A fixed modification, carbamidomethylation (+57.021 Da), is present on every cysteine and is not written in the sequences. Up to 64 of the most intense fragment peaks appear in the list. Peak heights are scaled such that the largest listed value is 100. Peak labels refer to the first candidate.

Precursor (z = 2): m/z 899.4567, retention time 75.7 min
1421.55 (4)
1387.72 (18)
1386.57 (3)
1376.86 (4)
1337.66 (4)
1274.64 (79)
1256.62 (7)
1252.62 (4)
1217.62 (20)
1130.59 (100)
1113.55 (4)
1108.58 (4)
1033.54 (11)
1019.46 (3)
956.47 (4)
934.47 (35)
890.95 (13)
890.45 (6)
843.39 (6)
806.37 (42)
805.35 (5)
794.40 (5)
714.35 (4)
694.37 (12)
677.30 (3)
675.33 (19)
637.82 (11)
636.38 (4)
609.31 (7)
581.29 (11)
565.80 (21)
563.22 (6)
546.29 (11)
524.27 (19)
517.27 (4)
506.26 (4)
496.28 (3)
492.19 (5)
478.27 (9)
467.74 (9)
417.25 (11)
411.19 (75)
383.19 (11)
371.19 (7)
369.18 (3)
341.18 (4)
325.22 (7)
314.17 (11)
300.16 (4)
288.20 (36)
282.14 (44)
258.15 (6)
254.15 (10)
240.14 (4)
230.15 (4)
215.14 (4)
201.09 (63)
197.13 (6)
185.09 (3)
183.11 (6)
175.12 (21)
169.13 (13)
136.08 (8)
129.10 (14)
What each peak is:
  175.12 y1 +R
  288.20 y2 +I
  417.25 y3 +E
  546.29 y4 +E
  675.33 y5 +E
  806.37 y6 +M
  934.47 y7 +K
  1033.54 y8 +V
  517.27 y8²⁺
  1130.59 y9 +P
  565.80 y9²⁺
  1217.62 y10 +S
  609.31 y10²⁺
  1274.64 y11 +G
  637.82 y11²⁺
  1387.72 y12 +L
  694.37 y12²⁺
  794.40 y14²⁺ +AE
  282.14 b3 +[Gln->pyro-Glu]-QVA
  411.19 b4 +E
  524.27 b5 +L
  581.29 b6 +G
  1252.62 b12
  1113.55 y9-NH3
  1256.62 y11-H2O
  506.26 b5-H2O
  183.11 a2
  254.15 a3
  383.19 a4
  496.28 a5
  890.45 parent-H2O²⁺
  890.95 parent-NH3²⁺
  169.13 int. PV-CO
  185.09 int. SP
  197.13 int. PV
  201.09 int. AE
  240.14 int. LGS-H2O
  258.15 int. LGS
  300.16 int. VAE
  314.17 int. AEL
  325.22 int. PVK
  341.18 int. GSPV
  371.19 int. AELG
  714.35 int. PVKMEE
Top candidate: [Gln->pyro-Glu]-QVAELGSPVKMEEEIR
Match probability: 0.99
Close rivals: -
Molecular formula: C77H128N20O27S
Theoretical neutral mass: 1796.8979 Da
Matched intensity: 88%
Bond coverage: 14 of 15
Residues whose order the peaks leave open: Q1-V2

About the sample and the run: The sample was obtained from Homo sapiens. Sample conditions: clinical group: histologically normal; time: adult; material: gallbladder; extract: basic reversed-phase peptide fractionation; method: basic reversed-phase fractionation, LTQ Orbitrap Elite; fraction: 01. Enzyme: trypsin. Fragmented by HCD.